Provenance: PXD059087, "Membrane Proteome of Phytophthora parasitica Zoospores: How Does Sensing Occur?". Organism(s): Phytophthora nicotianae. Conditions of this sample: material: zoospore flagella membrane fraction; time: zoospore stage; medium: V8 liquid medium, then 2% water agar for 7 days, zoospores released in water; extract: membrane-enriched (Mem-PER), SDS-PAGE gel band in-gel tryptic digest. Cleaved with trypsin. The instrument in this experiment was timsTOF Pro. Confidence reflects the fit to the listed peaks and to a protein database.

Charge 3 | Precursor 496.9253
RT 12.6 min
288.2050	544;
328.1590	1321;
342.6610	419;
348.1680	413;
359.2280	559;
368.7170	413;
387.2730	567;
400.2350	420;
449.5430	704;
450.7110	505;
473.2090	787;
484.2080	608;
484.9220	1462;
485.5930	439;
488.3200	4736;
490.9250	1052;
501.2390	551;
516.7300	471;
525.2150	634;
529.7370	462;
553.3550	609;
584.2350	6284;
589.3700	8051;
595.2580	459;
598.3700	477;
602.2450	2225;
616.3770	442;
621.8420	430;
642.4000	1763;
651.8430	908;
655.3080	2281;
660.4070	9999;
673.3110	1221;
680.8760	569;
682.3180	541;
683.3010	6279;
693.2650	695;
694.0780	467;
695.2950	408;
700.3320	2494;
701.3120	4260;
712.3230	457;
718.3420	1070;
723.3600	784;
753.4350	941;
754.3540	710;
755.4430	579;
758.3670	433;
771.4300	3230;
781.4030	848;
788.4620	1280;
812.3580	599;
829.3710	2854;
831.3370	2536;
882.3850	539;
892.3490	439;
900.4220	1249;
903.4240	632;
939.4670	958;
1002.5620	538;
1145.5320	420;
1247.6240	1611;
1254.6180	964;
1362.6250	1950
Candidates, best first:
#1 EGDKGDVQATTVLR | 0.99
Monoisotopic mass: 1487.7580 Da; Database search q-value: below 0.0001
Peaks accounted for: 288.21 = y2, 387.27 = y3, 450.71 = b9^2, 488.32 = y4, 490.93 = precursor-H2O^3, 501.24 = b10^2, 584.24 = b6-H2O, 589.37 = y5, 602.25 = b6, 642.40 = y6-H2O, 660.41 = y6, 683.30 = b7-H2O, 701.31 = b7, 771.43 = y7-NH3, 788.46 = y7, 829.37 = b8, 900.42 = b9, 1002.56 = y9